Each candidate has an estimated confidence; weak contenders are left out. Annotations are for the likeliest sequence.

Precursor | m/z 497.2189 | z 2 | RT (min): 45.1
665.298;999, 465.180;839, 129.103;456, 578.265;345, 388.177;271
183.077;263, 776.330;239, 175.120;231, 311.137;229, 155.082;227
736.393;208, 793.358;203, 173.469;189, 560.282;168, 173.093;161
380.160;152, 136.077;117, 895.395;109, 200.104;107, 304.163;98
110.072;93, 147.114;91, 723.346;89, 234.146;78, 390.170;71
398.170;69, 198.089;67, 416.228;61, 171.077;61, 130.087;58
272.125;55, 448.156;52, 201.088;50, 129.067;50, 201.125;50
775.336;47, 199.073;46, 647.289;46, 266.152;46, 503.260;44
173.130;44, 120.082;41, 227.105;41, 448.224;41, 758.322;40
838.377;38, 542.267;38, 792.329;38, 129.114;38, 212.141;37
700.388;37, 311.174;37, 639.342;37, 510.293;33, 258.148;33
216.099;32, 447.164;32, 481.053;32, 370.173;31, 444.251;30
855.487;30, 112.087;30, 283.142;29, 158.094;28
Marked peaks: [(175.120, "y1 +R"), (304.163, "y2 +E"), (465.180, "y3 +C[+58.0055]"), (578.265, "y4 +I"), (665.298, "y5 +S"), (793.358, "y6 +Q"), (201.088, "b2 +EA"), (158.094, "y1-17"), (447.164, "y3-18"), (448.156, "y3-17"), (647.289, "y5-18"), (776.330, "y6-17"), (388.177, "y6-18^2"), (183.077, "b2-18"), (311.137, "b3-18"), (398.170, "b4-18"), (173.093, "a2"), (173.130, "int SI-28"), (198.089, "int QS-18"), (200.104, "int AQ"), (201.125, "int SI"), (216.099, "int QS"), (112.087, "R-17 immonium"), (129.114, "R immonium")]
Peptide candidates:
1. EAQSIC[+58.0055]ER, 0.99
Calculated mass: 992.4233 Da
Mass error: -0.1 ppm
Bond coverage: 6 of 7
Neutral mass: 992.423 Da
Stretches of unproven order: E1-A2

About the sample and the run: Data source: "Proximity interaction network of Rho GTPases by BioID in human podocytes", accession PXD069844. The sample derives from Homo sapiens. Sample details: material: immortalized podocytes, streptavidin pulldown; treatment: BioID bait Rac1; genotype: wild type. Cleaved with trypsin. MS/MS acquired on Orbitrap Fusion.